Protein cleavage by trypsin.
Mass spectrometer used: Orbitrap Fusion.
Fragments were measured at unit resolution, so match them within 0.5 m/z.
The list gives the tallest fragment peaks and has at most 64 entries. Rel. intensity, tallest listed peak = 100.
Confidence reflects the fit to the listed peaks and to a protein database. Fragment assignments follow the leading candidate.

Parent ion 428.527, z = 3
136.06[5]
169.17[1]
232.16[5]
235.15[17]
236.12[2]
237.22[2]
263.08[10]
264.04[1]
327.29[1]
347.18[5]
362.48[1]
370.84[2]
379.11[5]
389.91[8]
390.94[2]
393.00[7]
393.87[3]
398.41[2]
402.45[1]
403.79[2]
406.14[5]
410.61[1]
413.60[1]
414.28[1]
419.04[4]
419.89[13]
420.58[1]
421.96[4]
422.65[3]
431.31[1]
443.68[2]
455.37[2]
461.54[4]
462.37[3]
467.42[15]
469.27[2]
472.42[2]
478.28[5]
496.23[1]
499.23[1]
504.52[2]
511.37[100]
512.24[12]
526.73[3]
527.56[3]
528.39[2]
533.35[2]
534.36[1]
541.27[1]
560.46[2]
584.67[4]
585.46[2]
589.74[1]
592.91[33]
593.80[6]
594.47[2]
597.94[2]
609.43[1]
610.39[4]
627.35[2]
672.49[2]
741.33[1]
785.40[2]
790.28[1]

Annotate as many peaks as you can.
{"immonium Y": 136.06, "y2": 232.16, "a2": 235.15, "b2": 263.08, "y3": 347.18, "y9-H2O+++ or y9-NH3+++": 389.91, "b6++": 403.79, "y4": 478.28, "y8++": 511.37, "b8++": 526.73, "y9++": 592.91, "y6": 785.40}

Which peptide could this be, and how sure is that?
VYVHC[Carbamidomethyl]FMDGR (0.99)

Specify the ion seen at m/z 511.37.
m/z 511.37 is assigned as y8++, that is, the last 8 residues (VHCFMDGR), charge 2+.

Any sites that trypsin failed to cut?
None were missed.